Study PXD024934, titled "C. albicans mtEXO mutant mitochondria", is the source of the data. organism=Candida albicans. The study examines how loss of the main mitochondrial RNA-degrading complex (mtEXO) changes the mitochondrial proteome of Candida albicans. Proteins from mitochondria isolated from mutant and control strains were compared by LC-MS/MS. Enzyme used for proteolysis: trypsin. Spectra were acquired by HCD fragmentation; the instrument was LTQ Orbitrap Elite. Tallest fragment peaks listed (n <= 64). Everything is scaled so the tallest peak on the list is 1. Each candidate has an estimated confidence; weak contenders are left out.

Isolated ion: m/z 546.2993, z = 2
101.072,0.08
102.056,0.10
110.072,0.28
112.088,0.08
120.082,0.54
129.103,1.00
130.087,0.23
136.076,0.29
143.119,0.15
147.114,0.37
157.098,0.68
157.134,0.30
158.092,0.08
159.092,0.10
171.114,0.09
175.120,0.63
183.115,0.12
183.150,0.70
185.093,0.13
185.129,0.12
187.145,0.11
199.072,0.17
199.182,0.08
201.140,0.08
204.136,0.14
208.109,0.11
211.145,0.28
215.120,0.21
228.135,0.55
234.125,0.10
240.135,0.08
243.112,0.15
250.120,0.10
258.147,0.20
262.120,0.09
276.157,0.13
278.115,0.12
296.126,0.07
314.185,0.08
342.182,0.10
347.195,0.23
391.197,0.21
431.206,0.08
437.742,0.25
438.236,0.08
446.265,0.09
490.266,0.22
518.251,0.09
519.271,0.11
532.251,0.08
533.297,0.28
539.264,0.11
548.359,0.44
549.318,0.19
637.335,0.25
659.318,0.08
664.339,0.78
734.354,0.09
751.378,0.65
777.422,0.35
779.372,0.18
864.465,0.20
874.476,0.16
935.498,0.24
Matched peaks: 175.120 [y1 +R] | 391.197 [y3 +TD] | 490.266 [y4 +V] | 637.335 [y5 +F] | 751.378 [y6 +N] | 864.465 [y7 +I] | 935.498 [y8 +A] | 157.098 [b2 +GV] | 228.135 [b3 +A] | 158.092 [y1-NH3] | 734.354 [y6-NH3] | 438.236 [b5-NH3] | 129.103 [a2] | 112.088 [imm. R-NH3] | 120.082 [imm. F]
Hits:
- GVAINFVTDR	confident
Modifications: none; Chemical formula: C48H78N14O15; Calculated mass: 1090.5771 Da; Precursor error: +6.4 ppm; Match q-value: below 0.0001; Order not fixed by the main ion series: G1-V2, T8-D9